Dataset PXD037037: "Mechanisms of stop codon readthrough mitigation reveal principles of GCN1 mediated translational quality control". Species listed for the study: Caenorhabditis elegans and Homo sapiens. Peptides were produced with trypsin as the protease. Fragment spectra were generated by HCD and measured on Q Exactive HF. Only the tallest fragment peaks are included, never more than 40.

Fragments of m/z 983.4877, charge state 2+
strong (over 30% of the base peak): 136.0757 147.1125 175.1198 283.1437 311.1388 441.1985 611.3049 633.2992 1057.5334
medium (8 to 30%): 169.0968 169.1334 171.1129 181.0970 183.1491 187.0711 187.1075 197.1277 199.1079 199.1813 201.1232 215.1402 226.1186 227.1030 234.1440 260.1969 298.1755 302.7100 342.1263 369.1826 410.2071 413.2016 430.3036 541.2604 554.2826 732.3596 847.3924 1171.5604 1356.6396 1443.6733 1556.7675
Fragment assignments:
147.1125 y_1
234.1440 y_2
633.2992 y_5
732.3596 y_6
847.3924 y_7
1057.5334 y_9
1171.5604 y_10
1356.6396 y_12
1443.6733 y_13
1556.7675 y_14
311.1388 b_2
410.2071 b_3
283.1437 a_2
201.1232 LS internal
136.0757 immonium Y
Suggested sequence: FYVLSNANPLDVHDFSK, very strong, 99%
Modified residues: none; Molecular formula: C91H132N22O27; Calculated monoisotopic mass: 1964.9632 Da; Error: -1.2 ppm; Cleavages seen: 11 of 16; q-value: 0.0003; Residues the ladder does not order: F1-Y2, N6-A7, P9-L10, H13-F15